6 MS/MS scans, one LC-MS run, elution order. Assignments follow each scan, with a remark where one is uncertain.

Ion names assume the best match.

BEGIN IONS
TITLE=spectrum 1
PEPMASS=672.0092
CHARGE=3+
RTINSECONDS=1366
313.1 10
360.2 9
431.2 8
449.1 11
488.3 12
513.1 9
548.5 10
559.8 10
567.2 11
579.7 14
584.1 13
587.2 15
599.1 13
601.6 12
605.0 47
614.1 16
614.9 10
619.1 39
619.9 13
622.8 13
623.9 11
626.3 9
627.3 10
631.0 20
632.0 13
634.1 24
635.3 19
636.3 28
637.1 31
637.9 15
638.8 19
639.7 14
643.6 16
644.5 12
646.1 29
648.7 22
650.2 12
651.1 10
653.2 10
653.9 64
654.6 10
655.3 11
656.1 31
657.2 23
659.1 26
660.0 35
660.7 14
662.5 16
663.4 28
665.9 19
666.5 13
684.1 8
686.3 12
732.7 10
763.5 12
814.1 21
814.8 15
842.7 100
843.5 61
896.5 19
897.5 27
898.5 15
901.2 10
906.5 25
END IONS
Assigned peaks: nothing assigned
Match: none found
Observed mass: 2013.006 Da

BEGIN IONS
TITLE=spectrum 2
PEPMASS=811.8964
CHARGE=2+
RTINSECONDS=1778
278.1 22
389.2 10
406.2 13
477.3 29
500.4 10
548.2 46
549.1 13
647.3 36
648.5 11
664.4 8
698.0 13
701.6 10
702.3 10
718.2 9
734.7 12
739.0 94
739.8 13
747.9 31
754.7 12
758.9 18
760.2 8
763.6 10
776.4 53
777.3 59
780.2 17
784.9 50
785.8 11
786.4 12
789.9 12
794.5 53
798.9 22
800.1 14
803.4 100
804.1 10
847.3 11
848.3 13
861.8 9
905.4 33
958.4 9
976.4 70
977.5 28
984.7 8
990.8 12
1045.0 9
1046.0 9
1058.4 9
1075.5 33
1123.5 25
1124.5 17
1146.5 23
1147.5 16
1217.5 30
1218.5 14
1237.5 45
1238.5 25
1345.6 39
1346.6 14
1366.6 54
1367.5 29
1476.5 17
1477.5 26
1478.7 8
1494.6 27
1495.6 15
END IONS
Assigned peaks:
278.1	y2 +MK
406.2	y3 +Q
477.3	y4 +A
548.2	y5 +A
647.3	y6 +V
776.4	y7 +E
905.4	y8 +E
976.4	y9 +A
1123.5	y10 +F
1237.5	y11 +N
1366.6	y12 +E
1494.6	y13 +Q
747.9	y13(2+)
718.2	b6
847.3	b7 +E
1075.5	b9 +EV
1146.5	b10 +A
1217.5	b11 +A
1345.6	b12 +Q
1476.5	b13 +M
1058.4	b9-17
739.0	b13(2+) or y13-18(2+)
958.4	b8-18 or y9-18
803.4	precursor-18(2+)
549.1	y5 13C
648.5	y6 13C
977.5	y9 13C
1124.5	y10 13C
1147.5	b10 13C
1218.5	b11 13C
1238.5	y11 13C
1346.6	b12 13C
1367.5	y12 13C
1495.6	y13 13C
Match: KQENFAEEVAAQMK [near certain]
Cleavages seen: 13 of 13; Observed mass: 1621.778 Da

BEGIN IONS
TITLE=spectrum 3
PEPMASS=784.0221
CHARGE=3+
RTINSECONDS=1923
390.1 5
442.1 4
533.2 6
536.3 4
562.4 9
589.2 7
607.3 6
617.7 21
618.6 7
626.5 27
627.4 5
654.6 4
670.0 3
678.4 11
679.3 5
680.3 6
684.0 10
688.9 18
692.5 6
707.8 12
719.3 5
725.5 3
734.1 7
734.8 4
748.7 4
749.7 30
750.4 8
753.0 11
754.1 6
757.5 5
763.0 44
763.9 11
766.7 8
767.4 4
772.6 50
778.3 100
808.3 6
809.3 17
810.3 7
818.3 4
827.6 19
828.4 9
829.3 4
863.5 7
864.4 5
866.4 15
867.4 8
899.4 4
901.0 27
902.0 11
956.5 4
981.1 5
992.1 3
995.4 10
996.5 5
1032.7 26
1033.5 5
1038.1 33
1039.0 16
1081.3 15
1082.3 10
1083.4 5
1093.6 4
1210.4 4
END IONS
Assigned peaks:
536.3	y4
607.3	y5 +A
809.3	y7 +MA
866.4	y8 +G
995.4	y9 +E
562.4	y10(2+) +K
626.5	y11(2+) +Q
684.0	y12(2+) +D
719.3	y13(2+) +A
763.0	y14(2+) +S
827.6	y15(2+) +E
901.0	y16(2+) +F
981.1	y17(2+) +C(+57.02)
390.1	b4
533.2	b5-17
680.3	b6-17
808.3	b7-18
1081.3	b10-18
678.4	y6 or b12(2+)
1038.1	y19(2+) or b19(2+)
778.3	precursor-18(3+)
810.3	y7 13C
867.4	y8 13C
996.5	y9 13C
1082.3	b10-18 13C
Match: QFGGC(+57.02)FESADQKEGMAAFLEK [near certain]
Cleavages seen: 13 of 20; Observed mass: 2349.044 Da

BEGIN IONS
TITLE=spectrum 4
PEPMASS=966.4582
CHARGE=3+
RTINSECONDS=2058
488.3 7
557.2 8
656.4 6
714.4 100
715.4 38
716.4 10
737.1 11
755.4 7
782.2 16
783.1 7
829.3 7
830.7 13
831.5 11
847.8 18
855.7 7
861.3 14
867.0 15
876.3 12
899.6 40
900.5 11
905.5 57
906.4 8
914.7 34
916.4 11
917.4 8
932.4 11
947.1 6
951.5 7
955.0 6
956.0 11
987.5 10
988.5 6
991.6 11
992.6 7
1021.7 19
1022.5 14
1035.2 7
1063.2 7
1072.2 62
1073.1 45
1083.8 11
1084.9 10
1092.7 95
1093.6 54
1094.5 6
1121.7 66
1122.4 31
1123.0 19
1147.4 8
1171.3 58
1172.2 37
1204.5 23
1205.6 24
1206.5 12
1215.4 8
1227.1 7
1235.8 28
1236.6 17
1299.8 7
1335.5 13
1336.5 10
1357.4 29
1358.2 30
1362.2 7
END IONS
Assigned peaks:
488.3	y4
714.4	y6 +PE
829.3	y7 +D
916.4	y8 +S
987.5	y9 +A
1147.4	y10 +C(+57.02)
1204.5	y11 +G
1335.5	y12 +M
737.1	y13(2+) +H
830.7	y15(2+) +ST
899.6	y16(2+) +H
1021.7	y18(2+) +LM
1072.2	y19(2+) +T
1121.7	y20(2+) +V
1171.3	y21(2+) +V
1235.8	y22(2+) +E
1299.8	y23(2+) +Q
1357.4	y24(2+) +D
905.5	y24(3+)
557.2	b5
656.4	b6 +V
755.4	b7 +V
782.2	b14(2+)
847.8	b15(2+) +M
876.3	b16(2+) +G
991.6	b18(2+) +C(+57.02)A
1035.2	b19(2+) +S
1092.7	b20(2+) +D
1205.6	b22(2+) +PE
1362.2	b25(2+) +SIL
1063.2	y19-18(2+)
951.5	b9-18
947.1	b17-18(2+)
867.0	b16-18(2+) or y23(3+)
956.0	b17(2+) or y17-18(2+)
715.4	y6 13C
917.4	y8 13C
988.5	y9 13C
1336.5	y12 13C
Match: AIDQEVVTLMHSTHMGC(+57.02)ASDPESILR [near certain]
Cleavages seen: 19 of 25; Observed mass: 2896.353 Da

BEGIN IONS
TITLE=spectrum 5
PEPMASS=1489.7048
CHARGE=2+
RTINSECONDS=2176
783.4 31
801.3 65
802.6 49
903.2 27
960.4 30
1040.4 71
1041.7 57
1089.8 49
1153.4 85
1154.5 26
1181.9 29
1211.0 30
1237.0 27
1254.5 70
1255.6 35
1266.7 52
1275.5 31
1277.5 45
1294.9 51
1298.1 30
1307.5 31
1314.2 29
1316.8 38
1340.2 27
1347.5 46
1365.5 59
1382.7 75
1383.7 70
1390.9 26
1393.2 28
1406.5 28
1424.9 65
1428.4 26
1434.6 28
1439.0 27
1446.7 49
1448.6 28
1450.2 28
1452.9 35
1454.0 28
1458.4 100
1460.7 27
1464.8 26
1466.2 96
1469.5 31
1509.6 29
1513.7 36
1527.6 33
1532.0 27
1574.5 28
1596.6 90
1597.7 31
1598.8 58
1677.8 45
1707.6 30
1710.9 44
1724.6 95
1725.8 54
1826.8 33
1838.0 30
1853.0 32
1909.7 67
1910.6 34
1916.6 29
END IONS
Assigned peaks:
1040.4	y8
1153.4	y9 +L
1266.7	y10 +L
1509.6	y12 +EN
1596.6	y13 +S
1724.6	y14 +Q
1838.0	y15 +I
1211.0	y21(2+)
801.3	b7
1254.5	b12
1469.5	b14 +QS
1598.8	b15 +E
783.4	b7-18
1382.7	b13 or y24(2+)
1154.5	y9 13C
1255.6	b12 13C
1597.7	y13 13C
Match: ITSQELEPGDAIQSENLLC(+57.02)EEFNVSR [very likely]
Cleavages seen: 10 of 25; Observed mass: 2977.395 Da

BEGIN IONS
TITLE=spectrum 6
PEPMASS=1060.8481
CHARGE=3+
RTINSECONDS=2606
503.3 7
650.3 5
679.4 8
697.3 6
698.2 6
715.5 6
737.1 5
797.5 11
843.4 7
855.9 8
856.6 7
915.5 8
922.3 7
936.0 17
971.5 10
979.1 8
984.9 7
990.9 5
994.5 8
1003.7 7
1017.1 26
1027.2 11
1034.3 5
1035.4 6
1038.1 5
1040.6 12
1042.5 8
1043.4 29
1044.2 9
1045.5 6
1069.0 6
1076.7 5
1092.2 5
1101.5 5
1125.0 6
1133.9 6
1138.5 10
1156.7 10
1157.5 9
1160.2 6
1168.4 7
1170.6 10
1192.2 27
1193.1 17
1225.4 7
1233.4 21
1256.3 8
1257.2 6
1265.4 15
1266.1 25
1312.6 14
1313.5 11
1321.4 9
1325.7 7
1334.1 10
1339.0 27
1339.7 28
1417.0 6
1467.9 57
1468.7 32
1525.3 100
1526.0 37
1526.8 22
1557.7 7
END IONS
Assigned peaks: nothing assigned
Match: no peptide assigned
Observed mass: 3179.522 Da

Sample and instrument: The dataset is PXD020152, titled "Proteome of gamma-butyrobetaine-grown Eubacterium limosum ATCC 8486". Taxonomy: Eubacterium limosum. Cells lysed (RIPA, urea/thiourea), TCA precipitated, reduced, alkylated, trypsin digested; online 2D LC (high-pH C18 in 8 fractions, then low-pH C18) on Orbitrap Fusion, data-dependent MS/MS. The sample: strain: ATCC 8486; genome: CP019962.1; material: cells; treatment: gamma-butyrobetaine as growth substrate; dose: 50 mM; medium: defined anaerobic low salt medium. enzyme=trypsin. Instrument = Orbitrap Fusion. Fragment m/z values are accurate only to about 0.5.